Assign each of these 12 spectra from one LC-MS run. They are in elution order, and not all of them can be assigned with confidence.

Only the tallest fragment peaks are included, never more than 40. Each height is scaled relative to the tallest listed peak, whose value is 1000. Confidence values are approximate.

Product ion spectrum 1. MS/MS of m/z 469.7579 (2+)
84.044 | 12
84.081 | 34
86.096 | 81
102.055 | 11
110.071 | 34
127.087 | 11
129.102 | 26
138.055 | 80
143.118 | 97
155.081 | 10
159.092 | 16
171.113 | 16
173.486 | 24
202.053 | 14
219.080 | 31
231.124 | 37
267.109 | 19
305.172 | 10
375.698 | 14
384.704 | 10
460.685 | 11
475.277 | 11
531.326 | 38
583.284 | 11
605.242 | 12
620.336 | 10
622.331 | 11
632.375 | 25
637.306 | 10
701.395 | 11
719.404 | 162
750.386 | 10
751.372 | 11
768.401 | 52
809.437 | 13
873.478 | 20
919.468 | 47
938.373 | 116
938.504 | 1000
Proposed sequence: GLGKHEQGL
How sure: 85%
Lower-ranked matches: other (15%)
Calculated monoisotopic mass: 937.4981 Da; Intensity explained: 65%; Protein: Splicing factor 45 (RBM17, Q96I25); Location: 253-261
Fragment ions: 84.044 -> Imm-E-H2O | 84.081 -> Imm-K-NH3 | 86.096 -> Imm-L/I | 102.055 -> Imm-E | 110.071 -> Imm-H | 143.118 -> a2 | 171.113 -> b2 | 375.698 -> b7(2+) | 384.704 -> y7(2+) | 475.277 -> b5-H2O | 583.284 -> y5 | 622.331 -> b6 | 750.386 -> b7 | 751.372 -> y7-NH3 | 768.401 -> y7 | 938.504 -> precursor

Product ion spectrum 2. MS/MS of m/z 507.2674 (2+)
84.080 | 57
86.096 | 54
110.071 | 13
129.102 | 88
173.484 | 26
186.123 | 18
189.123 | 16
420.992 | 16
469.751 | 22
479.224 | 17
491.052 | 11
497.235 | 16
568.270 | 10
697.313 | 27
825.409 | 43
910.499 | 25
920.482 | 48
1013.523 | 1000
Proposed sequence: [-17.0265]-QAGKEAEKLG
How sure: 95%
Calculated monoisotopic mass: 1012.5189 Da; Intensity explained: 87%; Protein: Suprabasin (SBSN, Q6UWP8)
Fragment ions: 84.080 -> Imm-K-NH3 | 86.096 -> Imm-L/I | 189.123 -> y2 | 469.751 -> b9(2+) | 479.224 -> b5-H2O | 497.235 -> b5 | 568.270 -> b6 | 697.313 -> b7 | 825.409 -> b8 | 920.482 -> b9-H2O | 1013.523 -> precursor

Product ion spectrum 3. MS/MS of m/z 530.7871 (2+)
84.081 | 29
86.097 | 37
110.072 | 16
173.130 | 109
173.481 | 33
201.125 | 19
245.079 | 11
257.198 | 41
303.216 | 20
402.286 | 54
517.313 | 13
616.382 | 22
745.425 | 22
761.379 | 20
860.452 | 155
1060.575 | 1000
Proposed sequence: SIDEVDKRV
How sure: 99%
Calculated monoisotopic mass: 1059.5560 Da; Intensity explained: 91%; Protein: 26S proteasome non-ATPase regulatory subunit 13 (PSMD13, Q9UNM6); Location: 323-331
Fragment ions: 84.081 -> Imm-K-NH3 | 86.097 -> Imm-L/I | 173.130 -> a2 | 201.125 -> b2 | 402.286 -> y3 | 517.313 -> y4 | 616.382 -> y5 | 745.425 -> y6 | 860.452 -> y7 | 1060.575 -> precursor

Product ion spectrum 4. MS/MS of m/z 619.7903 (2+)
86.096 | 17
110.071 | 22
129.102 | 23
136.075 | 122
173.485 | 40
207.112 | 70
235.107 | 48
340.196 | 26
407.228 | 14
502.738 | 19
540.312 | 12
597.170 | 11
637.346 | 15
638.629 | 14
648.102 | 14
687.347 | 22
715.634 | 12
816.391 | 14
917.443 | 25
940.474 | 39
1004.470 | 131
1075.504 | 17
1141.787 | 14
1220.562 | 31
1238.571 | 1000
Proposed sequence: YASTEM[+15.9949]SLHAL
How sure: 99%
Calculated monoisotopic mass: 1237.5649 Da; Intensity explained: 89%; Protein: Autophagy-related protein 9A (ATG9A, Q7Z3C6); Location: 701-711
Fragment ions: 86.096 -> Imm-L/I | 110.071 -> Imm-H | 136.075 -> Imm-Y | 207.112 -> a2 | 235.107 -> b2 | 340.196 -> y3 | 502.738 -> y9(2+) | 540.312 -> y5 | 687.347 -> y6 | 816.391 -> y7 | 917.443 -> y8 | 940.474 -> y9-CH4SO | 1004.470 -> y9 | 1075.504 -> y10 | 1238.571 -> precursor

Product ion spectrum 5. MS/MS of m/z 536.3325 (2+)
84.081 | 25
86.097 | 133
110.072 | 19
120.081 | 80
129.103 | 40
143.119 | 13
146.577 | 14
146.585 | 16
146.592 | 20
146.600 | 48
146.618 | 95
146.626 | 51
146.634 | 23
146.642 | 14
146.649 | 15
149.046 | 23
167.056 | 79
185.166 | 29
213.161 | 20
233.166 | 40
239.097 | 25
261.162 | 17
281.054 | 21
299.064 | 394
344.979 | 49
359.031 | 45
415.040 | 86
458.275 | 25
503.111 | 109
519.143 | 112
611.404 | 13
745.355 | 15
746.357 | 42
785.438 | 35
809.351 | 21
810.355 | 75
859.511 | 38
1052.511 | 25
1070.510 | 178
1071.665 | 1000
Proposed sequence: unknown

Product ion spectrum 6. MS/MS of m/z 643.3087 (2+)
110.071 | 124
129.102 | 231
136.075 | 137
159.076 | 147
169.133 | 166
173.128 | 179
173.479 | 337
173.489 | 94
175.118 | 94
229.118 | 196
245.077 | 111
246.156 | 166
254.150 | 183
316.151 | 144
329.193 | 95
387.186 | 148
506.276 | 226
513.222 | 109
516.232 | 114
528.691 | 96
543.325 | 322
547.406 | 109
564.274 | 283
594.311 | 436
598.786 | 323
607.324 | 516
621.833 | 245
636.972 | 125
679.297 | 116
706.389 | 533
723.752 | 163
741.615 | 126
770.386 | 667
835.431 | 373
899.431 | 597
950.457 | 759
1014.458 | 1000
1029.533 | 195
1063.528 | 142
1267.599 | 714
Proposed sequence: ASLDEYTLM[+15.9949]RA
How sure: 99%
Calculated monoisotopic mass: 1284.6020 Da; Intensity explained: 66%; Protein: Insulin receptor substrate 2 (IRS2, Q9Y4H2); Location: 593-603
Fragment ions: 136.075 -> Imm-Y | 159.076 -> b2 | 229.118 -> internal LD | 245.077 -> internal DE | 246.156 -> y2 | 254.150 -> b3-H2O | 316.151 -> internal SLD | 329.193 -> y3-CH4SO | 387.186 -> b4 | 506.276 -> y4 | 516.232 -> b5 | 543.325 -> y5-CH4SO | 564.274 -> y9(2+) | 598.786 -> b10(2+) | 607.324 -> y5 | 679.297 -> b6 | 706.389 -> y6-CH4SO | 770.386 -> y6 | 835.431 -> y7-CH4SO | 899.431 -> y7 | 950.457 -> y8-CH4SO | 1014.458 -> y8

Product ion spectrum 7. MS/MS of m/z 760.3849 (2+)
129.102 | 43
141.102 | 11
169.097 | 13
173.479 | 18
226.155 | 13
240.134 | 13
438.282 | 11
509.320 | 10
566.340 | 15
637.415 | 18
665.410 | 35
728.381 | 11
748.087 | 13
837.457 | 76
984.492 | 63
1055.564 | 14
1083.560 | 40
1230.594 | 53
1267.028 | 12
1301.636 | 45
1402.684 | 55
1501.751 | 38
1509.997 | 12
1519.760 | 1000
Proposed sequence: no confident match

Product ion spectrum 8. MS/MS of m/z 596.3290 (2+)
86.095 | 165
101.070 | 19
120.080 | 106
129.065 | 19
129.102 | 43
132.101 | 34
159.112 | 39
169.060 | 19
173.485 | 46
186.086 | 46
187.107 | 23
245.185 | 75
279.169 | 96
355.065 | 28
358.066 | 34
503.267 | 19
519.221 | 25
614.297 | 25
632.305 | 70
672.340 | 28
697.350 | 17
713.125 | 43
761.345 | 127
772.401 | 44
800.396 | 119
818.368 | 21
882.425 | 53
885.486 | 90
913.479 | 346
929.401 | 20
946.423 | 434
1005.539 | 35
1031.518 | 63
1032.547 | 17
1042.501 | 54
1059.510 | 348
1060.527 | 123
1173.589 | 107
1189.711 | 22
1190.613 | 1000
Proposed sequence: SVSRNQQIFL
How sure: 90%
Calculated monoisotopic mass: 1190.6408 Da; Intensity explained: 28%; Protein: Growth factor receptor-bound protein 2 (GRB2, P62993); Location: 139-148
Fragment ions: 86.095 -> Imm-L/I | 101.070 -> Imm-Q | 120.080 -> Imm-F | 132.101 -> y1 | 159.112 -> a2 | 187.107 -> b2 | 279.169 -> y2 | 672.340 -> b6 | 772.401 -> a7 | 800.396 -> b7 | 885.486 -> a8 | 913.479 -> b8 | 1005.539 -> y8
Likely co-fragmented peptide: KM[+15.9949]DQLEGQLL [z=2] - 245.185 -> y2 | 519.221 -> b4 | 632.305 -> b5 | 761.345 -> b6 | 818.368 -> b7 | 946.423 -> b8 | 1059.510 -> b9

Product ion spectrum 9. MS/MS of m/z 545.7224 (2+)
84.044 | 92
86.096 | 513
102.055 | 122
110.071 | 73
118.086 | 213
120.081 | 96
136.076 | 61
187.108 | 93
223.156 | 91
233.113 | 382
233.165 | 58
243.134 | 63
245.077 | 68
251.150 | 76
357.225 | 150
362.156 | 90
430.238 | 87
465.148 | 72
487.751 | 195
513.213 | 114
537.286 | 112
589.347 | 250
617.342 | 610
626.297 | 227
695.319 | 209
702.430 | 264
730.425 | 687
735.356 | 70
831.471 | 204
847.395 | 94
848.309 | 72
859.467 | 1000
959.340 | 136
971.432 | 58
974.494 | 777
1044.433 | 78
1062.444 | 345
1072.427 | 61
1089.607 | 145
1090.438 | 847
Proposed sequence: not identified
A peptide near this m/z would explain some peaks: RLSPYLEDV [z=2] - 118.086 -> y1 | 233.113 -> y2 | 357.225 -> b3 | 362.156 -> y3 | 617.342 -> b5 | 730.425 -> b6 | 735.356 -> y6 | 859.467 -> b7 | 974.494 -> b8

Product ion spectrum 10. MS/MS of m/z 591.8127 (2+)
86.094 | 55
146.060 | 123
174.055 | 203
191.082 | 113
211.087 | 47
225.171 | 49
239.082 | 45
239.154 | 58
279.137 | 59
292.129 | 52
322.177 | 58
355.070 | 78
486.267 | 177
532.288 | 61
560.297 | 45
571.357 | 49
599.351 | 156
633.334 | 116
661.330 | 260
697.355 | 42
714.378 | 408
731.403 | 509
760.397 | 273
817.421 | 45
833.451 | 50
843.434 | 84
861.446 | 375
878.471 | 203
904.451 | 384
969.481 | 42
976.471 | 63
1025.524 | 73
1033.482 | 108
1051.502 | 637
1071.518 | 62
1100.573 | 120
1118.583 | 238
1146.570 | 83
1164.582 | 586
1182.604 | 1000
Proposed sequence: FLRDIDGSFL
How sure: 90%
Calculated monoisotopic mass: 1181.6081 Da; Intensity explained: 12%; Protein: Fibrocystin-L (PKHD1L1, Q86WI1); Location: 3684-3693
Fragment ions: 86.094 -> Imm-L/I | 292.129 -> internal GSF | 532.288 -> b4 | 760.397 -> b6 | 817.421 -> b7 | 904.451 -> b8

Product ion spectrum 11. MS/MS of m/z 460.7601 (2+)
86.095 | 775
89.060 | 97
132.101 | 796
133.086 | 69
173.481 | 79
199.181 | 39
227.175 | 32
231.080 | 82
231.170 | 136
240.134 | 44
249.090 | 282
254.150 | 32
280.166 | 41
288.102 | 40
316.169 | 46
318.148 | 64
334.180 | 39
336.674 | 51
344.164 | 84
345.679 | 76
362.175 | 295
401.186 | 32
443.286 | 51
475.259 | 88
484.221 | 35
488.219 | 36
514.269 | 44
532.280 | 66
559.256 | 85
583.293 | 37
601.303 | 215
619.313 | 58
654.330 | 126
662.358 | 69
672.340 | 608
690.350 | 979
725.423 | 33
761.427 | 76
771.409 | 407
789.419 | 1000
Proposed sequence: M[+15.9949]TILGSAVL
How sure: 98%
Calculated monoisotopic mass: 919.5049 Da; Intensity explained: 86%; Protein: Heat shock 70 kDa protein 13 (HSPA13, P48723); Location: 5-13
Fragment ions: 86.095 -> Imm-L/I | 132.101 -> y1 | 199.181 -> internal IL-CO | 227.175 -> internal IL | 231.080 -> b2-H2O | 231.170 -> y2 | 249.090 -> b2 | 334.180 -> a3 | 344.164 -> b3-H2O | 362.175 -> b3 | 475.259 -> b4 | 514.269 -> b5-H2O | 532.280 -> b5 | 601.303 -> b6-H2O | 619.313 -> b6 | 662.358 -> a7 | 672.340 -> b7-H2O | 690.350 -> b7 | 725.423 -> b8-CH4SO | 761.427 -> a8 | 771.409 -> b8-H2O | 789.419 -> b8

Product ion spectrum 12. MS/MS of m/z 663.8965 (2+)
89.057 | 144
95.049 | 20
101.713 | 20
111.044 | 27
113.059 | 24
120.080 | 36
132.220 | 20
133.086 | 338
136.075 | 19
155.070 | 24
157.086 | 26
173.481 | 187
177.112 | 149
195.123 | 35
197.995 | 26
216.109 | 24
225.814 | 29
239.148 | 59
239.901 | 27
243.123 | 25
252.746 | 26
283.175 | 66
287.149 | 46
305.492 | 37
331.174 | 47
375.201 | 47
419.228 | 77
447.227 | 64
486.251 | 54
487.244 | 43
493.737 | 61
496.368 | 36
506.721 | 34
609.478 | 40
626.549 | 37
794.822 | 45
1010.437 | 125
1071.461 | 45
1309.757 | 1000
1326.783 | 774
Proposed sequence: none found

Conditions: The sample under study is from Homo sapiens. Recorded for this sample: run type: fraction series; strain: SK-N-MC expressing HLA-A*02:01; material: cells; health: Ewing sarcoma; treatment: untreated; extract: HLA class I peptides (bb7.2 immunoprecipitation); fraction: 2. These peptides were analyzed without prior protease digestion. The mass spectrometer was Orbitrap Fusion.